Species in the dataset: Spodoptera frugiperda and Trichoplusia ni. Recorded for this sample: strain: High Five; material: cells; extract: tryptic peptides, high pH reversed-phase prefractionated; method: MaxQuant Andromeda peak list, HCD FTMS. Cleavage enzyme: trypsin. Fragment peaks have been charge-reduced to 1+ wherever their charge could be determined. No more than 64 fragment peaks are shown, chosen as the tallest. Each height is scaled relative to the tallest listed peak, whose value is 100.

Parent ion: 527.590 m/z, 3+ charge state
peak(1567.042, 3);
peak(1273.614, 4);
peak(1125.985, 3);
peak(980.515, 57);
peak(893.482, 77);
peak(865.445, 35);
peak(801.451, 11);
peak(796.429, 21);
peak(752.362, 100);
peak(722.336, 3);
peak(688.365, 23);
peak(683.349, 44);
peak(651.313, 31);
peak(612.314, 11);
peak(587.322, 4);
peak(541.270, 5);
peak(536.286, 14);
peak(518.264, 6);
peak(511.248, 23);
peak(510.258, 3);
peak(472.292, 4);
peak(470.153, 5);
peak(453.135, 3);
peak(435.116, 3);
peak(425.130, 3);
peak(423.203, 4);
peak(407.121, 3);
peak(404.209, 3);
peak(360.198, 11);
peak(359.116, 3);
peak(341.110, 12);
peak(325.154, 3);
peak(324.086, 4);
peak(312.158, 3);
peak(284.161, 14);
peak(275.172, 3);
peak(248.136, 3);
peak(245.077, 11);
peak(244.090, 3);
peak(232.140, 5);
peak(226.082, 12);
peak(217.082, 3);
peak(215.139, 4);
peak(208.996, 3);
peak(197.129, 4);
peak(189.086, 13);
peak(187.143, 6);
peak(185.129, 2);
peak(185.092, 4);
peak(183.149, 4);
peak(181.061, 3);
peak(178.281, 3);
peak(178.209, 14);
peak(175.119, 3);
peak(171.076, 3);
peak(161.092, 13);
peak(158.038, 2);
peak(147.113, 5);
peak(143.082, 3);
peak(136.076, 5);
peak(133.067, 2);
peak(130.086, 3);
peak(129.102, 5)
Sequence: ENDEISPLAAHEGAK
How sure: firm
Alternative assignments: none in contention
Formula: C66H105N19O26 | Calculated mass: 1579.7478 Da | Intensity explained: 38% | Backbone bonds with an ion: 11 of 14 | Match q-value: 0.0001 | Measured neutral mass: 1579.748 Da | Order not fixed by the main ion series: E1-N2, E4-I5, G13-A14
Annotation:
- 893.482: y9
- 980.515: y10
- 683.349: y7
- 796.429: y8
- 226.082: b2-H2O
- 341.110: b3-H2O
- 612.314: y6
- 129.102: y1-H2O
- 147.113: y1
- 541.270: y5
- 470.153: b4-H2O
- 404.209: y4
- 130.086: y1-NH3
- 244.090: b2
- 359.116: b3
- 275.172: y3